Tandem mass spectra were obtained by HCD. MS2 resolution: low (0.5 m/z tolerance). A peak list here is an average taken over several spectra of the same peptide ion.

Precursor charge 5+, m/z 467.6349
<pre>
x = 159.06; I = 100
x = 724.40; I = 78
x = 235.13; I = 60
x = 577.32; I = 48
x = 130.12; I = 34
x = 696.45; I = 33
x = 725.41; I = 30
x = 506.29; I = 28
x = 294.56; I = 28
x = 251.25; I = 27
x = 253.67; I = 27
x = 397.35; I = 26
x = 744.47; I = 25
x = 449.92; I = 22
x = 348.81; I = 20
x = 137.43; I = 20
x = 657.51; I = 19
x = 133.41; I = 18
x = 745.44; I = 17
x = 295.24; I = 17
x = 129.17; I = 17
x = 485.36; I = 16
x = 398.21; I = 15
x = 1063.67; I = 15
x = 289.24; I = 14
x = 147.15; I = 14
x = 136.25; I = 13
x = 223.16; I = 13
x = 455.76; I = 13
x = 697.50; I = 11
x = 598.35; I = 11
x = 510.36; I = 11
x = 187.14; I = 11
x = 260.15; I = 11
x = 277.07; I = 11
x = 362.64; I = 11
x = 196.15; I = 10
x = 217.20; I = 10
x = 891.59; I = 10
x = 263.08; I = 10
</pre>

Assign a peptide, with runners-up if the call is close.
RHPDAFWVDFGDFSFLHIK
Certainty: almost certain, 99%

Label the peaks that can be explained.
[(147.15, "y1"), (260.15, "y2"), (397.35, "y3"), (510.36, "y4"), (657.51, "y5"), (744.47, "y6"), (891.59, "y7"), (1063.67, "y9"), (196.15, "b3 2+"), (506.29, "b4"), (253.67, "b4 2+"), (577.32, "b5"), (289.24, "b5 2+"), (724.40, "b6"), (455.76, "b7 2+"), (130.12, "y1-NH3"), (696.45, "a6"), (129.17, "a1 or y1-H2O"), (159.06, "imm. W"), (725.41, "b6 isotope")]

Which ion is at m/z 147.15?
m/z 147.15 is y1: the last residue (K), charge 1+.

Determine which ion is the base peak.
m/z 159.06 is labelled imm. W, which refers to the immonium ion of tryptophan.